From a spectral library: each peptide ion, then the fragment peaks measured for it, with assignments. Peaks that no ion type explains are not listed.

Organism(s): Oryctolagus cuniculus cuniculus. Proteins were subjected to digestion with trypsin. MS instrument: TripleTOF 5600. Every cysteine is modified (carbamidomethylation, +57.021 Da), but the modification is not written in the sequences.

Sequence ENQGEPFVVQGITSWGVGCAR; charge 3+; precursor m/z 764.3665
120.080 0.26 (imm. F)
158.094 0.11 (y(1)-NH3)
159.093 0.31 (imm. W)
175.120 0.18 (y(1))
217.134 0.54 (int(PF-CO))
226.081 0.26 (b(2)-H2O)
228.134 0.12 (int(VQ))
229.129 0.14 (y(2)-NH3)
245.128 0.60 (int(PF))
272.161 0.15 (int(GIT))
315.128 0.15 (int(QGE))
344.198 0.47 (int(PFV))
354.140 0.29 (b(3)-H2O)
389.161 0.11 (y(3)-NH3)
411.167 0.24 (b(4)-H2O)
429.171 0.13 (b(4))
443.263 0.14 (int(PFVV))
446.184 0.17 (y(4)-NH3)
463.208 0.45 (y(4))
473.241 0.13 (int(EPFV))
540.206 0.16 (b(5)-H2O)
545.248 0.12 (y(5)-NH3)
558.213 0.19 (b(5))
562.274 0.24 (y(5))
602.276 0.16 (y(6)-NH3)
619.297 0.97 (y(6))
802.334 0.12 (b(7))
805.377 0.52 (y(7))
884.376 0.13 (b(8)-NH3)
892.404 0.67 (y(8))
901.410 0.22 (b(8))
993.459 1.00 (y(9))
1145.547 0.11 (y(11)-H2O)
1163.561 0.66 (y(11))
1291.606 0.17 (y(12))
Chance of being right: 99%

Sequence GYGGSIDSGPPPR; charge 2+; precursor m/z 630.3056
136.077 0.54 (imm. Y)
175.120 0.09 (y(1))
193.099 0.71 (a(2))
201.125 0.16 (int(SI))
221.095 0.12 (b(2))
229.117 0.12 (int(ID))
272.168 0.14 (y(2))
352.202 0.30 (y(3)-NH3)
369.230 0.19 (y(3))
449.245 0.23 (y(4)-NH3)
466.279 0.36 (y(4))
511.253 0.09 (y(11)-H2O^2)
523.302 0.48 (y(5))
610.323 0.94 (y(6))
621.295 0.07 (p-H2O^2)
707.341 0.12 (y(7)-H2O)
725.358 1.00 (y(7))
838.449 0.19 (y(8))
925.462 0.27 (y(9))
982.477 0.12 (y(10))
1021.490 0.05 (y(11)-H2O)
1039.519 0.97 (y(11))
Chance of being right: 99%

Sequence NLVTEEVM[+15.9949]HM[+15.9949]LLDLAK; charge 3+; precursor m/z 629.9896
110.072 0.23 (imm. H)
129.103 0.26 (y(1)-H2O)
130.085 0.09 (y(1)-NH3)
147.114 0.24 (y(1))
200.140 1.00 (a(2))
201.125 0.21 (y(2)-NH3)
218.151 0.30 (y(2))
228.135 0.24 (b(2))
327.204 0.15 (b(3))
331.233 0.18 (y(3))
459.209 0.19 (int(VTEE))
672.431 0.17 (y(6))
755.468 0.23 (y(7)-CH4SO)
1103.562 0.14 (y(9))
1561.766 0.10 (y(13))
Chance of being right: 98%

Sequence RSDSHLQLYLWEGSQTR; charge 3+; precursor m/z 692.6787
101.071 0.17 (imm. Q)
110.071 1.00 (imm. H)
136.076 0.91 (imm. Y)
175.120 0.45 (y(1))
237.131 0.18 (y(4)-H2O^2)
359.164 0.20 (b(3))
446.196 0.32 (b(4))
548.283 0.30 (y(5))
555.265 0.28 (a(5))
583.256 0.44 (b(5))
668.350 0.18 (a(6))
677.318 0.20 (y(6))
696.336 0.29 (b(6))
824.401 0.52 (b(7))
863.403 0.36 (y(7))
976.488 0.15 (y(8))
Chance of being right: 99%

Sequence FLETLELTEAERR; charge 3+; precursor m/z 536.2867
120.081 1.00 (imm. F)
233.166 0.56 (a(2))
261.161 0.11 (b(2))
331.218 0.14 (y(2))
344.179 0.20 (int(LET))
437.742 0.11 (y(7)^2)
531.297 0.11 (y(4))
664.849 0.11 (y(11)-H2O^2)
673.845 0.55 (y(11)^2)
730.398 0.21 (y(12)^2)
744.351 0.19 (y(6)-NH3)
874.466 0.11 (y(7))
986.491 0.24 (y(8)-NH3)
1003.529 0.19 (y(8))
1217.644 0.27 (y(10))
Chance of being right: 99%